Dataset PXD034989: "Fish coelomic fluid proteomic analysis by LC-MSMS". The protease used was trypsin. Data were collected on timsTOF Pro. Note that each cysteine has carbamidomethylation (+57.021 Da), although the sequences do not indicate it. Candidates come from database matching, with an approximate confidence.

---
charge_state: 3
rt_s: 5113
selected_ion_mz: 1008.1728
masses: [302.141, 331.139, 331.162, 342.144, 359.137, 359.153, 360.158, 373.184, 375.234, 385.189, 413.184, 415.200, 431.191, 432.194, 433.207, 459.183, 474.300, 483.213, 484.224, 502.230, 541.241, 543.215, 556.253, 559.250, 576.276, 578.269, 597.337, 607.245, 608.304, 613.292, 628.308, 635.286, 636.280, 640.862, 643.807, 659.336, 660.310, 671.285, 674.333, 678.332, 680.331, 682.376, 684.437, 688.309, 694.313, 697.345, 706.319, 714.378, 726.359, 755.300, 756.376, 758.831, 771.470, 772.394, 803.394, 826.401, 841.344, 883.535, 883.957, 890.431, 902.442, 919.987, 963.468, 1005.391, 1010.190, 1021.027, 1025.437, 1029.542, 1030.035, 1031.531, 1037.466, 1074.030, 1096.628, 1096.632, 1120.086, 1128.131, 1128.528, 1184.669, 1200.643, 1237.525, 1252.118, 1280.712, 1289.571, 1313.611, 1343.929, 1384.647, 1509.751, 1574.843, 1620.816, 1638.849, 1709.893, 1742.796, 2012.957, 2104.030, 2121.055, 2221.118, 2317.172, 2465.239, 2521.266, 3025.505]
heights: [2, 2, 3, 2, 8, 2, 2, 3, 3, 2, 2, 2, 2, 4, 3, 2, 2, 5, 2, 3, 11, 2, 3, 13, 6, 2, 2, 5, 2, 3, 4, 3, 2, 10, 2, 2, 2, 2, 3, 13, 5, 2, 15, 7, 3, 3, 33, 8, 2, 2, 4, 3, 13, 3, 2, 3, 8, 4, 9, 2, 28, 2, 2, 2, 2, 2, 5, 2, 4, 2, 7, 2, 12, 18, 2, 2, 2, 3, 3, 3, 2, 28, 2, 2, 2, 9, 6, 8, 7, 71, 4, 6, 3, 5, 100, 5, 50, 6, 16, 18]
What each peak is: [(375.234, "y3 +TVR"), (474.300, "y4 +V"), (684.437, "y6 +PL"), (771.470, "y7 +S"), (1096.632, "y10 +PDI"), (1280.712, "y12 +PS"), (640.862, "y12²⁺"), (714.378, "y13²⁺ +M[Oxidation]"), (1638.849, "y15 +PN"), (1709.893, "y16 +A"), (883.957, "y17²⁺ +G"), (2121.055, "y21"), (2317.172, "y23 +PV"), (2521.266, "y25 +GF"), (360.158, "b3 +EVM"), (431.191, "b4 +A"), (502.230, "b5 +A"), (559.250, "b6 +G"), (706.319, "b7 +F"), (902.442, "b9 +PV"), (1128.528, "b11 +PE"), (1313.611, "b14 +GAG"), (1384.647, "b15 +A"), (1742.796, "b18 +PNM[Oxidation]"), (682.376, "y13-CH4SO²⁺"), (1574.843, "y15-CH4SO"), (1620.816, "y15-H2O"), (2104.030, "y21-NH3"), (1252.118, "y25-H2O²⁺"), (342.144, "b3-H2O"), (413.184, "b4-H2O"), (484.224, "b5-H2O"), (541.241, "b6-H2O"), (688.309, "b7-H2O"), (331.139, "int. MAAG"), (359.137, "int. PNM[Oxidation]"), (373.184, "int. AGFP")]
Match: EVMAAGFPVPEGAGAPNM[Oxidation]PSPDISPLVTVR
Confidence in the match: 0.99
Formula: C133H212N34O42S2
Monoisotopic mass: 3021.4940 Da
Precursor mass error: +0.9 ppm
Explained intensity: 69%
Cleavages seen: 17 of 29
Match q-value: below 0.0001